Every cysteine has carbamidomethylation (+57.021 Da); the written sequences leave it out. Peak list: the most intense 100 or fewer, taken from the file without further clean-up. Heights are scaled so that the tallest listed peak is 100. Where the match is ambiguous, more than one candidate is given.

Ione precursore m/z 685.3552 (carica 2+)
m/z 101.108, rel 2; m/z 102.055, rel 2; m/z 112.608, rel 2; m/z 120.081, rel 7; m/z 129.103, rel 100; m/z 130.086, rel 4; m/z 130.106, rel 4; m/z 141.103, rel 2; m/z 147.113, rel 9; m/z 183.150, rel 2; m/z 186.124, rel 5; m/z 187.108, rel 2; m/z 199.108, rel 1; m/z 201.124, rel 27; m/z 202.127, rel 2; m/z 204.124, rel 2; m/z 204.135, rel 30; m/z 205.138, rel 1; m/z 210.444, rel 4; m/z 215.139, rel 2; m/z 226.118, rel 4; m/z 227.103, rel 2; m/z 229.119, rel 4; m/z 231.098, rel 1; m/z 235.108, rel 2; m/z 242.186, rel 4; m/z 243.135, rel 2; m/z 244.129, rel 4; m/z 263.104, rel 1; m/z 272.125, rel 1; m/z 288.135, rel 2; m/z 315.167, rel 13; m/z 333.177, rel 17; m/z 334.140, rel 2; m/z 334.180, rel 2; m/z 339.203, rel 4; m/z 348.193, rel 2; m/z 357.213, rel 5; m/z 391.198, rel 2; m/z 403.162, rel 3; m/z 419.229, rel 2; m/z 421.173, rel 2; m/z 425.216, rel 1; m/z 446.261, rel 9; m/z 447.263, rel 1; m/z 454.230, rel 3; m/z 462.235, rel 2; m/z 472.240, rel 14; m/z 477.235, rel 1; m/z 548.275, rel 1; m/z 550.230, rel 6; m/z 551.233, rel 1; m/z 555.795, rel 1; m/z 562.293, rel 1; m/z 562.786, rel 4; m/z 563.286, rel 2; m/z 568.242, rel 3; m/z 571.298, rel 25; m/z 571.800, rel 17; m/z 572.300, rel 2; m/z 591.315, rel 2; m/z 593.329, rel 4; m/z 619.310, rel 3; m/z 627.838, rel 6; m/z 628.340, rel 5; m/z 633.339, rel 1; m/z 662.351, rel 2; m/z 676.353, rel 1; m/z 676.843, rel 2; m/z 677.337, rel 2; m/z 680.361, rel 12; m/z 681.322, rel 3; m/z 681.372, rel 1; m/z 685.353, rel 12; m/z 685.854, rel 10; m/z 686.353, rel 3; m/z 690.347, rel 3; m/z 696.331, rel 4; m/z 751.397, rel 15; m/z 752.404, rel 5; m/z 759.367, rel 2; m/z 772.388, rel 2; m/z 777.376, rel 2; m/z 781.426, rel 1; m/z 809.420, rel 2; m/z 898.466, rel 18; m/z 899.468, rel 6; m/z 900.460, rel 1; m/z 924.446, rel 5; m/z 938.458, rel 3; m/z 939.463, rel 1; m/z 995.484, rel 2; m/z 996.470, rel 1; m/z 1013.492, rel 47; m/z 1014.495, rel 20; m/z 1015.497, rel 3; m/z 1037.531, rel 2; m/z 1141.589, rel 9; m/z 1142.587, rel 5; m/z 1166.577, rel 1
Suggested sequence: DLKDFASFIEGK
Match confidence: 0.99
PTMs: none; Molecular formula: C63H96N14O20; Calculated mass: 1368.6925 Da; Explained intensity: 90%; Bonds covered: 11 of 11; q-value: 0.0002; Protein: protein disulfide-isomerase (LOC116305384, A0A6P8IV09); Observed mass: 1368.696 Da; Order not fixed by the main ion series: none
Labelled peaks: 147.113 [y1], 204.135 [y2], 333.177 [y3], 446.261 [y4], 593.329 [y5], 680.361 [y6], 751.397 [y7], 898.466 [y8], 1013.492 [y9], 1141.589 [y10], 571.298 [y10++], 627.838 [y11++], 229.119 [b2], 357.213 [b3], 472.240 [b4], 619.310 [b5], 690.347 [b6], 777.376 [b7], 924.446 [b8], 1037.531 [b9], 1166.577 [b10], 129.103 [y1-H2O], 130.086 [y1-NH3], 186.124 [y2-H2O], 187.108 [y2-NH3], 315.167 [y3-H2O], 662.351 [y6-H2O], 995.484 [y9-H2O], 996.470 [y9-NH3], 562.293 [y10-H2O++], 562.786 [y10-NH3++], 339.203 [b3-H2O], 454.230 [b4-H2O], 759.367 [b7-H2O], 201.124 [a2], 591.315 [a5], 676.353 [parent-H2O++], 676.843 [parent-NH3++], 685.353 [parent++], 215.139 [internal-IE-CO], 235.108 [internal-SF], 242.186 [internal-LK], 243.135 [internal-IE], 244.129 [internal-KD], 263.104 [internal-DF], 334.140 [internal-DFA], 348.193 [internal-SFI], 391.198 [internal-KDF], 419.229 [internal-ASFI], 421.173 [internal-DFAS], 462.235 [internal-KDFA], 477.235 [internal-SFIE], 101.108 [immonium K], 102.055 [immonium E], 120.081 [immonium F], 130.106 [y1-H2O isotope], 202.127 [a2 isotope], 205.138 [y2 isotope], 334.180 [y3 isotope], 447.263 [y4 isotope], 563.286 [y10-NH3++ isotope], 571.800 [y10++ isotope], 572.300 [y10++ 2nd isotope], 628.340 [y11++ isotope], 685.854 [parent++ isotope], 686.353 [parent++ 2nd isotope], 752.404 [y7 isotope], 899.468 [y8 isotope], 1014.495 [y9 isotope], 1015.497 [y9 2nd isotope], 1142.587 [y10 isotope]

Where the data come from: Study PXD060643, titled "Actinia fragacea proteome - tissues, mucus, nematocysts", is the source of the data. The analysed material came from Actinia fragacea. Sample details: extract: SDT buffer protein extract, trypsin digest. The proteins underwent trypsin digestion. The measurements used Q Exactive HF as the mass spectrometer and HCD for fragmentation.